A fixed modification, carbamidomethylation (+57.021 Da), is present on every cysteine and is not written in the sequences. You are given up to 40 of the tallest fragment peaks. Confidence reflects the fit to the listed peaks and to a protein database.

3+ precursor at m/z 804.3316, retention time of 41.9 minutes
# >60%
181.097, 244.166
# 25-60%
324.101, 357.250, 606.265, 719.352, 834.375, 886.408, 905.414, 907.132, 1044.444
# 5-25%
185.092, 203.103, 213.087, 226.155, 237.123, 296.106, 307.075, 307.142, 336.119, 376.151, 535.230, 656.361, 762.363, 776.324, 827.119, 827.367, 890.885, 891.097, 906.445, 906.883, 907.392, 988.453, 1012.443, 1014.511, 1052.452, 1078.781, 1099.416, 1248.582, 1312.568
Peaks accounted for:
296.11 → a2
307.14 → y2
324.10 → b2
376.15 → int DPY
535.23 → y4
606.27 → y5
719.35 → y6
834.38 → y7
905.41 → y8
988.45 → y9-64
1012.44 → y18-64^2
1044.44 → y18^2
1052.45 → y9
1099.42 → b9
1312.57 → y11
Best candidate: YCTNMEKGDPYM(+15.99)ADIANNCK, fairly confident
Mass error: +1.3 ppm | Share of listed intensity explained: 38% | Precursor neutral mass: 2409.973 Da | Residues the ladder does not order: Y1-C2, T3-D9, P10-Y11, C19-K20

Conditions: The biological source of the sample is Ectocarpus siliculosus. The peptides come from proteins digested with trypsin. MS/MS on Q Exactive HF-X, fragmentation by HCD.